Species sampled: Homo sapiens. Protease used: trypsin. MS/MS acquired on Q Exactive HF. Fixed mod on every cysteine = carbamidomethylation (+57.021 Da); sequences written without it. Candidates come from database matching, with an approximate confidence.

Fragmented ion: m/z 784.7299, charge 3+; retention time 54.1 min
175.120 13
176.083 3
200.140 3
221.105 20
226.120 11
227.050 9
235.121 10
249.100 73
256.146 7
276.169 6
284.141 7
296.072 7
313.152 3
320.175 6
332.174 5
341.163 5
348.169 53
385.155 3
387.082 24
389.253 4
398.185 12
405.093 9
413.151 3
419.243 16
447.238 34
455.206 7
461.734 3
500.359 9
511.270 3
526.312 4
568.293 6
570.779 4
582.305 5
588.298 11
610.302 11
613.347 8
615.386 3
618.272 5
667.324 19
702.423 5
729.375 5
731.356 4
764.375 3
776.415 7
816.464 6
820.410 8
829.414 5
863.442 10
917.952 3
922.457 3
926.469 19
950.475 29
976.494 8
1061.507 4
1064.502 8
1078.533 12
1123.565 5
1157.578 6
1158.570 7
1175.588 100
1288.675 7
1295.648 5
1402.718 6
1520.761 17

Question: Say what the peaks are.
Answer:
ion	m/z
y1	175.120
a2	221.105
internal PQ	226.120
b2	249.100
internal PW-CO	256.146
y2	276.169
internal PW	284.141
internal PQS	313.152
a3	320.175
internal GPW	341.163
b3	348.169
y3	389.253
internal PWN	398.185
a4	419.243
b4	447.238
internal GPWN	455.206
internal PWNL	511.270
y4	526.312
a5	582.305
y10(2+)	588.298
b5	610.302
y5	613.347
b6	667.324
b7	764.375
y6	776.415
y7	863.442
y8	950.475
y9-NH3	1061.507
b9	1064.502
y9	1078.533
y10-H2O	1157.578
y10-NH3	1158.570
y10	1175.588
y11	1288.675

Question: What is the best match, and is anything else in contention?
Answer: [Gln->pyro-Glu]-QHVVYGPWNLPQSSYSHLTR
ID confidence: 99%

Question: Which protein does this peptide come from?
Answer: Extracellular matrix protein 1 (ECM1, Q16610), residues 186 to 205.

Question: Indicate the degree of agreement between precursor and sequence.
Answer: The error is +9.8 ppm, given a calculated m/z of 784.7222.

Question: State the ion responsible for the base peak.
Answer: The peak at m/z 1175.588 comes from y10, that is, the last 10 residues (PQSSYSHLTR), charge 1+.

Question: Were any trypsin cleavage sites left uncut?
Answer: None were missed.